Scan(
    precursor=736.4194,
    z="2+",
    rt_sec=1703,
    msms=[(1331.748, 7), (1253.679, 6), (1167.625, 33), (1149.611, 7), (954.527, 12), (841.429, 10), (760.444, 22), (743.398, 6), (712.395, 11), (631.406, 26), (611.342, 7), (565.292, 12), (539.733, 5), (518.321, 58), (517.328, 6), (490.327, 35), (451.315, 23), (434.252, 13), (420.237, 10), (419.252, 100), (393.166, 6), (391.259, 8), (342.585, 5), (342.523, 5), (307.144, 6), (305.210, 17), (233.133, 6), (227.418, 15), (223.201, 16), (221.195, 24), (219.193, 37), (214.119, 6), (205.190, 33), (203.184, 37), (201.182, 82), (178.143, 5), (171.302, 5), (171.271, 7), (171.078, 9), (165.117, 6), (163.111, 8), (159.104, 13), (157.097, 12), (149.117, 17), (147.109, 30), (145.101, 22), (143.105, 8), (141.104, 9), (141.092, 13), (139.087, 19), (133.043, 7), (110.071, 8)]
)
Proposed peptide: (+304.21)-NVIETC(+57.02)K(+304.21) (confident, 99%)
Chemical formula: C49[13C]14H110N16[15N]2O19S
Calculated mass: 1470.8326 Da
Error: -5.7 ppm
Backbone bonds with an ion: 6 of 6
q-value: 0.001
Neutral mass: 1470.824 Da
Residues the ladder does not order: none
Peak assignments:
mz,ion
133.043,immonium C(cam)
305.210,intact tag
391.259,a(1)
419.252,b(1)
451.315,y(1)
490.327,a(2)
518.321,b(2)
611.342,y(2)
631.406,b(3)
712.395,y(3)
760.444,b(4)
841.429,y(4)
954.527,y(5)

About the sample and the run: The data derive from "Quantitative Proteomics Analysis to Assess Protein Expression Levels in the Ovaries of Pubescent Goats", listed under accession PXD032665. The sample under study is from Capra hircus. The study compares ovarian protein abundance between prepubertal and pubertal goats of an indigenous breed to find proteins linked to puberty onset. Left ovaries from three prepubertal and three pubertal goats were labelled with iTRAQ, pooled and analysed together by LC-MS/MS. Sample conditions: strain: Anhui white goat; material: ovary; itraq mix: prepubertal and pubertal ovaries. The peptides result from digestion with trypsin. Measured on Q Exactive HF.